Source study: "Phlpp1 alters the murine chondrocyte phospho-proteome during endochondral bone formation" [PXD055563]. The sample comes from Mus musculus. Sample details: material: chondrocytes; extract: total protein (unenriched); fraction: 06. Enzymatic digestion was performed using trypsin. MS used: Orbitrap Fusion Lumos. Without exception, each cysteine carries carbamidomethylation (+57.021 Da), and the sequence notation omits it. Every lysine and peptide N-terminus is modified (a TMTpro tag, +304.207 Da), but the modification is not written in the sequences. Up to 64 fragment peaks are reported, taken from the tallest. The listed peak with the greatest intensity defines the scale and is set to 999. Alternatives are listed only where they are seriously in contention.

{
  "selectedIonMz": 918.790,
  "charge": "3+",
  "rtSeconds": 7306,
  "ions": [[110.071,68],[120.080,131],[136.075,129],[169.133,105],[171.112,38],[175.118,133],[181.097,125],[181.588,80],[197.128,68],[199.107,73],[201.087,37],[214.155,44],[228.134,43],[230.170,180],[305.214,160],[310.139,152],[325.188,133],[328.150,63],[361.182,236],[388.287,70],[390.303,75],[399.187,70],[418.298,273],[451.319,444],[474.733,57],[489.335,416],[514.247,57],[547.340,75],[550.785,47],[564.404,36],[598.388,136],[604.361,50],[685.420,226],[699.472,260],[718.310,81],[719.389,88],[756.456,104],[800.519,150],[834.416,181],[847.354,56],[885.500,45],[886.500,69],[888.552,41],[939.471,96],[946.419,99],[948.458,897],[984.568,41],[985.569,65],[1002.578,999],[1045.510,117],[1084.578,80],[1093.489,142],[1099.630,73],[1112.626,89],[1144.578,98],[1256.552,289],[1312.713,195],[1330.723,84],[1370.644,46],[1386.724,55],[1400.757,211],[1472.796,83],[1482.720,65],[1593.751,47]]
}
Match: LEGDDNPVQLIYFVENQDGER 99%
PTMs: only the fixed ones
Chemical formula: C114[13C]7H185N29[15N]2O42
Monoisotopic mass: 2753.3469 Da
Intensity explained: 41%
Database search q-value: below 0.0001
Order taken from the database: N16-D18, G19-E20
Assigned peaks:
ion	m/z
b6	948.458
y10	1256.552
b1	418.298
y3	361.182
b5	834.416
tag ion	305.214
y9	1093.489
y1	175.118
int PVQ	325.188
F immonium	120.080
Y immonium	136.075
y3++	181.097
b7	1045.510
y8	946.419
b8	1144.578
b4	719.389
y6	718.310
b2	547.340
a1	390.303
y12	1482.720
y7	847.354
b3	604.361
y13-NH3	1593.751
Probable second peptide in the scan: LAPITSDPTEAAAVGAVEASFK (3+), giving y1 451.319, b2 489.335, y2 598.388, y3 685.420, b4 699.472, y4 756.456, b5 800.519, y5 885.500, y6 984.568, b7 1002.578, b8 1099.630, y8 1112.626, b11 1400.757